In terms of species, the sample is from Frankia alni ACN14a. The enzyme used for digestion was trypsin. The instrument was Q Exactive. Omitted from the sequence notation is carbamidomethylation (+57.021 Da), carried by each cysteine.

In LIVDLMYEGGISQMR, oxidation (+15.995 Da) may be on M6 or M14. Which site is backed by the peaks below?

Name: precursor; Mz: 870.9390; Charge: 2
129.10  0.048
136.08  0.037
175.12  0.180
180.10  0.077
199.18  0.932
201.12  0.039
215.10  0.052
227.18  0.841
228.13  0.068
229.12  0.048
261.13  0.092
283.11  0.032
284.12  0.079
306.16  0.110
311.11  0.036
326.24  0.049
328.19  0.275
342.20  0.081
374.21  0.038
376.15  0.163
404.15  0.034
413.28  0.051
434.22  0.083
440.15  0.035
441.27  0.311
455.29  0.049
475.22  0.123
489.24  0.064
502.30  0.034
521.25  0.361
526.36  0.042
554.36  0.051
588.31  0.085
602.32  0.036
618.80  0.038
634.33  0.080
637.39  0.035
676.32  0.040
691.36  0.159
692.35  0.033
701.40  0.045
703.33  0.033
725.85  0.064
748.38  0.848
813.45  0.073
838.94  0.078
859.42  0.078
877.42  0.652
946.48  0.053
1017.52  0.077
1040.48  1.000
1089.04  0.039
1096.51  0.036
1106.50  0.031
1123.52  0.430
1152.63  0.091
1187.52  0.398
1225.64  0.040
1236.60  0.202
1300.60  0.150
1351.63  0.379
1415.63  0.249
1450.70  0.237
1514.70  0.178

The residue carrying it is M6: LIVDLM[+15.9949]YEGGISQMR. y7+ at 748.38, y8+ at 877.42 and y9+ at 1040.48 will fit M6 but will not fit M14.

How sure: very high, 99%
What each peak is:
- 136.08: immonium Y
- 175.12: y1+
- 199.18: a2+
- 201.12: int(IS)
- 215.10: int(VD)
- 227.18: b2+
- 228.13: int(GGI)
- 229.12: int(DL)
- 261.13: int(LM[+15.9949])
- 283.11: int(M[+15.9949]Y-CO)
- 306.16: y2+
- 311.11: int(M[+15.9949]Y)
- 326.24: b3+
- 328.19: int(IVD)
- 376.15: int(DLM[+15.9949])
- 413.28: a4+
- 434.22: y3+
- 440.15: int(M[+15.9949]YE)
- 441.27: b4+
- 475.22: int(VDLM[+15.9949])
- 521.25: y4+
- 526.36: a5+
- 554.36: b5+
- 634.33: y5+
- 637.39: b6-CH4SO+
- 691.36: y6+
- 701.40: b6+
- 748.38: y7+
- 838.94: precursor-CH4SO++
- 859.42: y8-H2O+
- 877.42: y8+
- 1040.48: y9+
- 1123.52: y10-CH4SO+
- 1187.52: y10+
- 1236.60: y11-CH4SO+
- 1300.60: y11+
- 1351.63: y12-CH4SO+
- 1415.63: y12+
- 1450.70: y13-CH4SO+
- 1514.70: y13+